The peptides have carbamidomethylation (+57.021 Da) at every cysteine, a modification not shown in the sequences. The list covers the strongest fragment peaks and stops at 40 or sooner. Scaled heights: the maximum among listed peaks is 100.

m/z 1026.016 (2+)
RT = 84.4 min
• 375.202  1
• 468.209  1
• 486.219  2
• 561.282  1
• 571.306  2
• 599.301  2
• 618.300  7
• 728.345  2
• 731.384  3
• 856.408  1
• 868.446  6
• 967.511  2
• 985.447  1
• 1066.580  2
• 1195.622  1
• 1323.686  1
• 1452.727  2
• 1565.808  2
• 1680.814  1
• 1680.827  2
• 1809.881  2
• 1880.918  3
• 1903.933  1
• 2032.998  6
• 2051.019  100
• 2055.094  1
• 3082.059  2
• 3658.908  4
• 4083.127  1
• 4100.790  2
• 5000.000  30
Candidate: GLAEDIEQEVVHIGWNNK, probability 0.99
Modifications: none
Elemental formula: C90H139N25O30
Calculated monoisotopic mass: 2050.0120 Da
Intensity explained: 75%
Backbone bonds with an ion: 14 of 17
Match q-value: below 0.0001
Matched peaks: [(375.20, "y3"), (561.28, "y4"), (618.30, "y5"), (731.38, "y6"), (868.45, "y7"), (967.51, "y8"), (1066.58, "y9"), (1195.62, "y10"), (1323.69, "y11"), (1452.73, "y12"), (1565.81, "y13"), (1680.83, "y14"), (1809.88, "y15"), (1880.92, "y16"), (486.22, "b5"), (599.30, "b6"), (728.35, "b7"), (856.41, "b8"), (985.45, "b9"), (468.21, "b5-18"), (571.31, "a6"), (2051.02, "p")]

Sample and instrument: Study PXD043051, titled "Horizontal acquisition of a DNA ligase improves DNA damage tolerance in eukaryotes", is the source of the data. Taxonomy: Adineta vaga. The sample: material: whole animal soluble protein extract. Digestion: trypsin. Acquisition was done on timsTOF Pro.